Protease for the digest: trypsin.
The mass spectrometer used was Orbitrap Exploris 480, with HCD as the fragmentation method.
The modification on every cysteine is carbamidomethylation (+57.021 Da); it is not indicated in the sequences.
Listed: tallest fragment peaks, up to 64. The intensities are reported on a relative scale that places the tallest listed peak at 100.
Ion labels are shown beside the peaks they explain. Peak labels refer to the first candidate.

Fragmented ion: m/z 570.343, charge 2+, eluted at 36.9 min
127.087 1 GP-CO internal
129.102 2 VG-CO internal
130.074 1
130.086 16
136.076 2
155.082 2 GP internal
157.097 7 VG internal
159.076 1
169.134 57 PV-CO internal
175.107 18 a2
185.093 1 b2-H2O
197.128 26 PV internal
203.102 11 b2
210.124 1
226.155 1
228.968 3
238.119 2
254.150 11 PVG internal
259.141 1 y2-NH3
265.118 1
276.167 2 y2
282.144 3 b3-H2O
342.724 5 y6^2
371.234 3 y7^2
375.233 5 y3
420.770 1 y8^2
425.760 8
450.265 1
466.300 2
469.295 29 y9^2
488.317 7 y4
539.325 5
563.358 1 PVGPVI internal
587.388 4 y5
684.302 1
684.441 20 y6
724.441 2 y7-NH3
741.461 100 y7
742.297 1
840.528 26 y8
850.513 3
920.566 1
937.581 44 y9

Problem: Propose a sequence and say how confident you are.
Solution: TTPVGPVIVTR
Conf.: 99%

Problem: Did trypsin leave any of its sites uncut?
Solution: No.

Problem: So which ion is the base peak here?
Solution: m/z 741.461 is due to y7, that is, the last 7 residues (GPVIVTR), charge 1+.